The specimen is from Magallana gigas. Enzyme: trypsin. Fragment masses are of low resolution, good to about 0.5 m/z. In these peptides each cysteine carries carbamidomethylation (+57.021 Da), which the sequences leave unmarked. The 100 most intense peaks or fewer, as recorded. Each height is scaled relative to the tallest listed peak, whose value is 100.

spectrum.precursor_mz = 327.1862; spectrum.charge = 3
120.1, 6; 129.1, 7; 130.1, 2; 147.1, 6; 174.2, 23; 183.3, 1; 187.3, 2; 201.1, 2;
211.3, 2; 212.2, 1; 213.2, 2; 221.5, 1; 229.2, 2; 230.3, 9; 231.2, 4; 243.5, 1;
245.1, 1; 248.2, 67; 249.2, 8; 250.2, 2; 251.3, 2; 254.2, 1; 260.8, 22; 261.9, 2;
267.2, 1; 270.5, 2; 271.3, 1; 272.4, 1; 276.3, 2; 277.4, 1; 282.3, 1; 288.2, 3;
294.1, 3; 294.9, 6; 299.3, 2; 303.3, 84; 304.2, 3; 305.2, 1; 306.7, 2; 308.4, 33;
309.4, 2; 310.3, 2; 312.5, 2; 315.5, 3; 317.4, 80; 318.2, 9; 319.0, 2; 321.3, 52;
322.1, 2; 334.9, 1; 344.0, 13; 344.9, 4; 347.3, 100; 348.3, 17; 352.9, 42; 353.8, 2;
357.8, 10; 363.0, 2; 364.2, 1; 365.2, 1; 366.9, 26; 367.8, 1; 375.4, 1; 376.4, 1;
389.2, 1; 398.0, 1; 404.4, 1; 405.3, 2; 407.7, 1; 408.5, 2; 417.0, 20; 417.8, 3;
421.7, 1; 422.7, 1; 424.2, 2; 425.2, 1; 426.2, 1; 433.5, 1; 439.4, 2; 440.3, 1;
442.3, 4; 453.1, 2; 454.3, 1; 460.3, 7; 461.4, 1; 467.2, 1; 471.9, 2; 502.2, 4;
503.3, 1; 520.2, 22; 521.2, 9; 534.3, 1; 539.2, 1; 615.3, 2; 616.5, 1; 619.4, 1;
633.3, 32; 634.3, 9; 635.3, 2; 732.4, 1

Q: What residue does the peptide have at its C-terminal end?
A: Lysine (K)

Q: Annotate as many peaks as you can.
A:
y1 +K: 147.1
y3 +VT: 347.3
y3(2+): 174.2
y4 +L: 460.3
y5(2+) +D: 288.2
y6(2+) +E: 352.9
y7(2+) +K: 417.0
b4: 520.2
b4(2+): 260.8
b5 +L: 633.3
b5(2+): 317.4
b6(2+) +V: 366.9
y1-H2O: 129.1
y4-H2O: 442.3
b4-H2O: 502.2
b5-H2O: 615.3
b5-H2O(2+): 308.4
b6-H2O(2+): 357.8
y2 or a2: 248.2
precursor-H2O(3+): 321.3
y4 iso1: 461.4
b4-H2O iso1: 503.3
b4 iso1: 521.2
b5 iso1: 634.3

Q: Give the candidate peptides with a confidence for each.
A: FKEDLVTK [near certain, 99%]

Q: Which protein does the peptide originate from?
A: CD82 antigen (CGI_10023830, K1QKW7), residues 35 to 42 (other genes whose proteins hold it: 2).

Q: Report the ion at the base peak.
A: m/z 347.3 represents y3, namely the last 3 residues (VTK), charge 1+.

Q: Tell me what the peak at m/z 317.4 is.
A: What appears at m/z 317.4 is b5(2+), namely the first 5 residues (FKEDL), charge 2+.

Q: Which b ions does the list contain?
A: b4, b5 and b6.